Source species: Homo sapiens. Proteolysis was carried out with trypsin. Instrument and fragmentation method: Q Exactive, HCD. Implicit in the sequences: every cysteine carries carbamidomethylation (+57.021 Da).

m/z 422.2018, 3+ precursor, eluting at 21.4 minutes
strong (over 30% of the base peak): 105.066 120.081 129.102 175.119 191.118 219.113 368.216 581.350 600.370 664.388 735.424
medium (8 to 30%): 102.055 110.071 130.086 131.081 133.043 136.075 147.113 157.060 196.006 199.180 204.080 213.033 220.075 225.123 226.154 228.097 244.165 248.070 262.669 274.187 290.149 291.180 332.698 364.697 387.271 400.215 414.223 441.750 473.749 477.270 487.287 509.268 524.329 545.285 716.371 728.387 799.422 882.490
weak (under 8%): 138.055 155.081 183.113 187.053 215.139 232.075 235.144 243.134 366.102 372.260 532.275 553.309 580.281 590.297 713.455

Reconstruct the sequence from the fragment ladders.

A precursor at m/z 422.2018 with charge 3+ means a neutral mass of 1263.584 Da.

y ions, from the C-terminus, starting at water plus a proton (19.018):
y1 175.119: +156.101 = R
y2 274.187: +99.068 = V
y3 387.271: +113.084 = L/I
y4 524.329: +137.058 = H
y5 581.350: +57.021 = G
y6 728.387: +147.037 = M(+15.99)
y7 799.422: +71.035 = A
From: last y ion; to: whole peptide (MH+); difference: 465.17 = an unassigned stretch

What the steps support is [gap 465.17]AM(ox)GHLVR; they leave the rest open. Mass does not tell L from I, so L stands for either.

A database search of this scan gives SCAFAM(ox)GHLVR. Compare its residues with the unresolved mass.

SC(cam)AF accounts for the 465.17 gap (calc. 465.168).
Peptide mass: 1263.585 Da (calculated).

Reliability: 0.99
Marked peaks: imm H 110.071, imm F 120.081, imm C(cam) 133.043, y_1 175.119, a_2 220.075, b_2 248.070, y_4²⁺ 262.669, y_2 274.187, internal AFA 290.149, y_5²⁺ 291.180, y_6-CH4SO²⁺ 332.698, y_6²⁺ 364.697, y_7-CH4SO²⁺ 368.216, y_3 387.271, y_7²⁺ 400.215, y_8-CH4SO²⁺ 441.750, y_8²⁺ 473.749, y_9-CH4SO²⁺ 477.270, y_9²⁺ 509.268, y_4 524.329, y_5 581.350, y_6-CH4SO 664.388, y_6 728.387, y_7-CH4SO 735.424, y_7 799.422, y_8-CH4SO 882.490